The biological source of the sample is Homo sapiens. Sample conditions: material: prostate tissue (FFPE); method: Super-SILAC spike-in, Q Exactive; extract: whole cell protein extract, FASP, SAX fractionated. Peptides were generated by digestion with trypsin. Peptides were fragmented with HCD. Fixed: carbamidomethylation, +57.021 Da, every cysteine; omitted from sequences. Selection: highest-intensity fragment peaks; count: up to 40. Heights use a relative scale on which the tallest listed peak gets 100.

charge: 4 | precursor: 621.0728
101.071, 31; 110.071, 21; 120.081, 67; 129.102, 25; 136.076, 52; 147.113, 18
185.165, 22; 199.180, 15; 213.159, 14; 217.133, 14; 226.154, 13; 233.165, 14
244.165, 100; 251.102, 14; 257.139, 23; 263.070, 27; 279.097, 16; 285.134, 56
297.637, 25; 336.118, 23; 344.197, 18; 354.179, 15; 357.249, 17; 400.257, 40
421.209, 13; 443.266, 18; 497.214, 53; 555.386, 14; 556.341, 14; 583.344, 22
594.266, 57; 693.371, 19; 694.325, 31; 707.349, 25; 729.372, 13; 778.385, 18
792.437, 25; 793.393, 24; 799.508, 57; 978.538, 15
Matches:
* HFPDPLASSEKEN[Deamidated]TQPFVVLPK 55%
* HFPDPLASSEKENTQ[Deamidated]PFVVLPK 30%
Protein's organism: Homo sapiens
Fragment matches (top candidate): y2 244.17 | F immonium 120.08 | y7 799.51 | b5 594.27 | b2 285.13 | b4 497.21 | y7²⁺ 400.26 | Q immonium 101.07 | y1-H2O 129.10 | b6 707.35 | b5²⁺ 297.64 | a2 257.14 | int VL-CO 185.17 | H immonium 110.07 | b7 778.39 | int PFVV 443.27 | y1 147.11 | int PFV 344.20 | y3 357.25 | b6²⁺ 354.18 | int VL 213.16 | y5 555.39 | y2-H2O 226.15